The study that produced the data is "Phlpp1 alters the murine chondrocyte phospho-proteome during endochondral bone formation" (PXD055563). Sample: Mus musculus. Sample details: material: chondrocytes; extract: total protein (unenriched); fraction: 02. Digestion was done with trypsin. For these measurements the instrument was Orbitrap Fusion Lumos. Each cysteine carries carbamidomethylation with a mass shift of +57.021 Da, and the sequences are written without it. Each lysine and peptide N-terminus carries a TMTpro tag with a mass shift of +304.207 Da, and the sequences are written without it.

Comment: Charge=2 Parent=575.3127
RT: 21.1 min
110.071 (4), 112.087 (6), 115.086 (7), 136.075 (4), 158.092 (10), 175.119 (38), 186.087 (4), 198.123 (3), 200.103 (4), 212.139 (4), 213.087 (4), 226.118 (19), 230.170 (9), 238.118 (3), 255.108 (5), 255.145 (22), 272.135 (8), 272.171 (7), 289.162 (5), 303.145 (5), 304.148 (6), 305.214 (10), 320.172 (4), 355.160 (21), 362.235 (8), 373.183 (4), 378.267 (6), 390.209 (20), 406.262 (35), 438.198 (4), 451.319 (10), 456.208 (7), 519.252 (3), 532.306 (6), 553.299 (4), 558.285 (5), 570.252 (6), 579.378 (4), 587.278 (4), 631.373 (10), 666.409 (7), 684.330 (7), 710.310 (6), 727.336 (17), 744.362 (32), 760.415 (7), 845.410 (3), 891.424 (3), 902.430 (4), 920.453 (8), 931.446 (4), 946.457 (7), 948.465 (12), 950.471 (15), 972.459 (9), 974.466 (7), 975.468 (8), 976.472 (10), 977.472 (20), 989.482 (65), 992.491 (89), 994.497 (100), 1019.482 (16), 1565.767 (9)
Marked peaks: y1 +R 175.119; y2 +N 289.162; y3 +T 390.209; y4 +E 519.252; y6 +PQ 744.362; b1 +T 406.262; b3 +PQ 631.373; b4 +E 760.415; y1-NH3 158.092; y2-NH3 272.135; y3-NH3 373.183; y6-NH3 727.336; a1 378.267; PQE internal 355.160; PQET internal 456.208; PQETN internal 570.252; immonium R-NH3 112.087; tag ion 305.214
Best match: TPQETNR, almost certain, 99%
Modified residues: only the fixed ones; Explained intensity: 30%; Backbone bonds with an ion: 5 of 6; Stretches of unproven order: P2-Q3